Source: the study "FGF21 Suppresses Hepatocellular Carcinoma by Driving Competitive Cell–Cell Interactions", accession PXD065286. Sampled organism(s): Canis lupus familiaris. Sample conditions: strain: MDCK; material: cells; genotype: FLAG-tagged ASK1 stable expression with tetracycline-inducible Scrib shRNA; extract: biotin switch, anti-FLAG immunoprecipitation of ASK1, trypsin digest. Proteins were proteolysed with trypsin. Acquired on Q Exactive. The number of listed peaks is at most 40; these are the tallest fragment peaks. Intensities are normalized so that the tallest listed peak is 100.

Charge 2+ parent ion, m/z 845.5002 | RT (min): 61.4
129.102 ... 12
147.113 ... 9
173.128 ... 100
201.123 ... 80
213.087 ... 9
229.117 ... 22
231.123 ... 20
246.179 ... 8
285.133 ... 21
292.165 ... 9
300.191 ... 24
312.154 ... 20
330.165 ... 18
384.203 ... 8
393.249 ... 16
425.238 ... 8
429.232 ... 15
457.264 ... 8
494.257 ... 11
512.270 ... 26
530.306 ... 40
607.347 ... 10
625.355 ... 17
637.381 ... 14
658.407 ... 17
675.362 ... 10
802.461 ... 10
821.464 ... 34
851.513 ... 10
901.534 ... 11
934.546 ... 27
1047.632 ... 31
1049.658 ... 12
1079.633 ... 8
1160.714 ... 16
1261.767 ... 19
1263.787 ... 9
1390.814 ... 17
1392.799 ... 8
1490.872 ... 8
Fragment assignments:
y1-H2O: 129.102
y1: 147.113
a2: 173.128
b2: 201.123
int(VE): 229.117
y2: 246.179
int(HF): 285.133
int(YK): 292.165
b3: 300.191
int(VET-H2O): 312.154
int(VET): 330.165
int(HFV): 384.203
y3: 393.249
b4: 429.232
int(ETIL): 457.264
b5-H2O: 512.270
y4: 530.306
b6-H2O: 625.355
y5: 658.407
y6: 821.464
b8-H2O: 851.513
y7: 934.546
y8: 1047.632
y10: 1261.767
y11: 1390.814
ID: SIVETILIYKHFVK 99%
PTMs: none | Elemental formula: C82H132N18O20 | Calculated monoisotopic mass: 1688.9865 Da | Taxon: Canis lupus | Observed mass: 1688.986 Da | Order not shown by the fragments: S1-I2, T5-I6